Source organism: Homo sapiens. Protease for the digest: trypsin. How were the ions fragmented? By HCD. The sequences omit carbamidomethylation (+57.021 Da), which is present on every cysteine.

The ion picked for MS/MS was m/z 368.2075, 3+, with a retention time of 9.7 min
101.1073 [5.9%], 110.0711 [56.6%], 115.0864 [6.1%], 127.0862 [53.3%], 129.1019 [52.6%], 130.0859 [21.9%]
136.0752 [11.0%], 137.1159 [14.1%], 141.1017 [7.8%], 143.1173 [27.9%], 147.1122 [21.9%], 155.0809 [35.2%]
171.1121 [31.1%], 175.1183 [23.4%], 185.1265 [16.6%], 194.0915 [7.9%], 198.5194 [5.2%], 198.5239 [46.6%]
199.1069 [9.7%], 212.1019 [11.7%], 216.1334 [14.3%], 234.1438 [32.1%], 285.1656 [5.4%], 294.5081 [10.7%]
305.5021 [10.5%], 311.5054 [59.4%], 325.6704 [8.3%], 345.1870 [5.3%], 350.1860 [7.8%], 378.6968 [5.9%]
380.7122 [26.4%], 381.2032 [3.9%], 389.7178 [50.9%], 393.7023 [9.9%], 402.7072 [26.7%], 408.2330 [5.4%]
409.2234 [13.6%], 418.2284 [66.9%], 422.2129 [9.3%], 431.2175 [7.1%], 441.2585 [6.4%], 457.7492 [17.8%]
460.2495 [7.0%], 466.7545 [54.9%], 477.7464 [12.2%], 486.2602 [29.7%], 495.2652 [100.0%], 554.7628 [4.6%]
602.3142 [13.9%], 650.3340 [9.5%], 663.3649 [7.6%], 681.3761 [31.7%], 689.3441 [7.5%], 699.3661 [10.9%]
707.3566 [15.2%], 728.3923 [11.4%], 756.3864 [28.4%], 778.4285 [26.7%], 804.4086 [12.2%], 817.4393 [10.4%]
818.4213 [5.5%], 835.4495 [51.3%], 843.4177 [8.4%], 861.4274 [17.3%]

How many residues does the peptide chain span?
11 residues in total.

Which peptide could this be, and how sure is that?
LGPGPPRGHSK
Estimated probability: 99%
Competing matches: none in contention

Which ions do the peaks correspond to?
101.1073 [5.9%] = imm. K, 110.0711 [56.6%] = imm. H, 115.0864 [6.1%] = unknown, 127.0862 [53.3%] = internal-GP-CO, 129.1019 [52.6%] = y1-H2O, 130.0859 [21.9%] = y1-NH3
136.0752 [11.0%] = unknown, 137.1159 [14.1%] = unknown, 141.1017 [7.8%] = unknown, 143.1173 [27.9%] = a2, 147.1122 [21.9%] = y1, 155.0809 [35.2%] = internal-GP
171.1121 [31.1%] = b2, 175.1183 [23.4%] = unknown, 185.1265 [16.6%] = unknown, 194.0915 [7.9%] = unknown, 198.5194 [5.2%] = unknown, 198.5239 [46.6%] = unknown
199.1069 [9.7%] = unknown, 212.1019 [11.7%] = internal-GPG, 216.1334 [14.3%] = y2-H2O, 234.1438 [32.1%] = y2, 285.1656 [5.4%] = unknown, 294.5081 [10.7%] = unknown
305.5021 [10.5%] = unknown, 311.5054 [59.4%] = y9+++, 325.6704 [8.3%] = unknown, 345.1870 [5.3%] = unknown, 350.1860 [7.8%] = unknown, 378.6968 [5.9%] = unknown
380.7122 [26.4%] = y7-H2O++, 381.2032 [3.9%] = y7-NH3++, 389.7178 [50.9%] = y7++, 393.7023 [9.9%] = unknown, 402.7072 [26.7%] = unknown, 408.2330 [5.4%] = internal-GPPR
409.2234 [13.6%] = y8-H2O++, 418.2284 [66.9%] = y8++, 422.2129 [9.3%] = unknown, 431.2175 [7.1%] = unknown, 441.2585 [6.4%] = unknown, 457.7492 [17.8%] = y9-H2O++
460.2495 [7.0%] = unknown, 466.7545 [54.9%] = y9++, 477.7464 [12.2%] = unknown, 486.2602 [29.7%] = y10-H2O++, 495.2652 [100.0%] = y10++, 554.7628 [4.6%] = unknown
602.3142 [13.9%] = unknown, 650.3340 [9.5%] = unknown, 663.3649 [7.6%] = y6-H2O, 681.3761 [31.7%] = y6, 689.3441 [7.5%] = unknown, 699.3661 [10.9%] = unknown
707.3566 [15.2%] = unknown, 728.3923 [11.4%] = unknown, 756.3864 [28.4%] = unknown, 778.4285 [26.7%] = y7, 804.4086 [12.2%] = unknown, 817.4393 [10.4%] = y8-H2O
818.4213 [5.5%] = y8-NH3, 835.4495 [51.3%] = y8, 843.4177 [8.4%] = unknown, 861.4274 [17.3%] = unknown